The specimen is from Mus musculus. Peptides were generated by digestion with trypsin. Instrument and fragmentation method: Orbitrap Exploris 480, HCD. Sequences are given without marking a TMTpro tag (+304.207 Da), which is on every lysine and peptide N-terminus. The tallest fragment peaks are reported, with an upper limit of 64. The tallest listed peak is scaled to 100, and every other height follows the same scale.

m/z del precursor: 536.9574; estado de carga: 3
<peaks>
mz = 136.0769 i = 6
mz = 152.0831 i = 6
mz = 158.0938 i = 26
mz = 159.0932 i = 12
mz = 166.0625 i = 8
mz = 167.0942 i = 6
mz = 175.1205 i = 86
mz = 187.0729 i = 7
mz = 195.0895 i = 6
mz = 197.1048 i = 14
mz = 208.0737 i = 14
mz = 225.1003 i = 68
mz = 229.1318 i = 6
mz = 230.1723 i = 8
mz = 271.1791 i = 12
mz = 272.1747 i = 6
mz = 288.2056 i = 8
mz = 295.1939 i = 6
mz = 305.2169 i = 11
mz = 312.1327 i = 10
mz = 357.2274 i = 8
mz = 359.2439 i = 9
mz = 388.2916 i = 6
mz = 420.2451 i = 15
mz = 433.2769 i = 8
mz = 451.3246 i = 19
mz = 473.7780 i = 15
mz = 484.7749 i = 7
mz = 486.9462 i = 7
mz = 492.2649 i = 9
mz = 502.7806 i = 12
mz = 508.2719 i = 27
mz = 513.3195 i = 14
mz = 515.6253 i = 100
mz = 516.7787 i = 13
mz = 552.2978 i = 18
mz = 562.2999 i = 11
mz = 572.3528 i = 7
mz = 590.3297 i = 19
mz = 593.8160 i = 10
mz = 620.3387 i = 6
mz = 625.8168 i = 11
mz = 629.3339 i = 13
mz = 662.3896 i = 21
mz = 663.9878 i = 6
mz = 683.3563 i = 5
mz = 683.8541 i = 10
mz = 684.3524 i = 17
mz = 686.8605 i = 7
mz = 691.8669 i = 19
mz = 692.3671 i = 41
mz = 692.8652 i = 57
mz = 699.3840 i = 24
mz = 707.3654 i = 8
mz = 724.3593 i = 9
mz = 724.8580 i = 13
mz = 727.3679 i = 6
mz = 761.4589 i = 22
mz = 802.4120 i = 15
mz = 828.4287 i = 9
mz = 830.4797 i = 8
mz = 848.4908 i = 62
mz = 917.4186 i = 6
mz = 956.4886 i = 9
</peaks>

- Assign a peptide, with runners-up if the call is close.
  QRQEGEAM[Oxidation]ALR
Match probability: 99%

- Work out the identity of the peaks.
  158.09 is y1-NH3, 175.12 is y1, 271.18 is y2-NH3, 288.21 is y2, 295.19 is b2²⁺, 305.22 is whole tag, 359.24 is y3, 433.28 is b1, 513.32 is y5-CH4SO, 515.63 is parent-CH4SO³⁺, 516.78 is b6²⁺, 552.30 is b7²⁺, 572.35 is b2-NH3, 625.82 is b8²⁺, 699.38 is y7-CH4SO, 828.43 is y8-CH4SO, 956.49 is y9-CH4SO

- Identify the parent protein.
  Rootletin (Crocc, Q8CJ40), residues 1814 to 1824.